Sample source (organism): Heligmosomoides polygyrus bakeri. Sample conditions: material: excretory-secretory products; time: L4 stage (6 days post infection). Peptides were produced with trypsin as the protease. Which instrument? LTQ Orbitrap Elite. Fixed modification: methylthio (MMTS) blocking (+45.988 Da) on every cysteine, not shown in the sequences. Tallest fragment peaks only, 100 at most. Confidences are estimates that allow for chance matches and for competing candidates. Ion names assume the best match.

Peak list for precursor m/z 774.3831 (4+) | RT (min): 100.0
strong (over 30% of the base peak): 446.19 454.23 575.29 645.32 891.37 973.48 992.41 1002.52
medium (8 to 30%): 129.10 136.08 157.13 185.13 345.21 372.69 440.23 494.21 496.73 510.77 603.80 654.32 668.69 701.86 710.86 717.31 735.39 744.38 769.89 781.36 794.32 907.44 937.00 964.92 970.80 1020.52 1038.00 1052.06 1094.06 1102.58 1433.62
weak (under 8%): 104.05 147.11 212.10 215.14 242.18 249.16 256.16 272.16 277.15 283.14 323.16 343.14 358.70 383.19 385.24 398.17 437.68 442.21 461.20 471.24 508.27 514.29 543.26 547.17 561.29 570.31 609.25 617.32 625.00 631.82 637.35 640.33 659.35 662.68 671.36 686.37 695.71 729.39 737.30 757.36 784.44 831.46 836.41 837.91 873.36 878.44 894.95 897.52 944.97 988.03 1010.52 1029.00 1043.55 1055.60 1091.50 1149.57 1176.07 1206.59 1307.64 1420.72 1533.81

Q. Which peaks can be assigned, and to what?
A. immonium M 104.05, y1-H2O 129.10, immonium Y 136.08, y1 147.11, a2 157.13, b2 185.13, internal PN 212.10, internal YL-CO 249.16, internal GTL 272.16, internal YL 277.15, b6^2+ 323.16, internal PNM 343.14, b7^2+ 372.69, internal GTLL 385.24, internal PGQD 398.17, y8-NH3^2+ 437.68, internal PNMV 442.21, y8^2+ 446.19, b8^2+ 454.23, internal KPNM 471.24, y4 494.21, b9^2+ 510.77, internal PNMVT 543.26, internal PGQDC 547.17, b10^2+ 575.29, b11^2+ 603.80, a6 617.32, b17^3+ 625.00, b6 645.32, b12^2+ 654.32, b18^3+ 668.69, b13-H2O^2+ 701.86, b13^2+ 710.86, y13^2+ 717.31, b20^3+ 735.39, y6 737.30, b7 744.38, parent-H2O^4+ 769.89, y14^2+ 781.36, y7 794.32, b15^2+ 831.46, y15^2+ 837.91, y8-H2O 873.36, y8 891.37, b8 907.44, b17^2+ 937.00, y17^2+ 944.97, y26^3+ 970.80, y18^2+ 973.48, y9 992.41, b18^2+ 1002.52, b9 1020.52, y19-H2O^2+ 1029.00, y19^2+ 1038.00, b19-NH3^2+ 1043.55, b19^2+ 1052.06, y10 1091.50, b20^2+ 1102.58, b10 1149.57, y21^2+ 1176.07, b11 1206.59, b12 1307.64, b13 1420.72, y13 1433.62, b14 1533.81

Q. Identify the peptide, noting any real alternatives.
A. {"ALADHHVYLEGTLLKPNMVTPGQDCPTK": "99%"}

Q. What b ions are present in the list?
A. b2, b6, b7, b8, b9, b10, b11, b12, b13, b14, b15, b17, b18, b19 and b20.

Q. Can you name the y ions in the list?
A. y1, y4, y6, y7, y8, y9, y10, y13, y14, y15, y17, y18, y19, y21 and y26.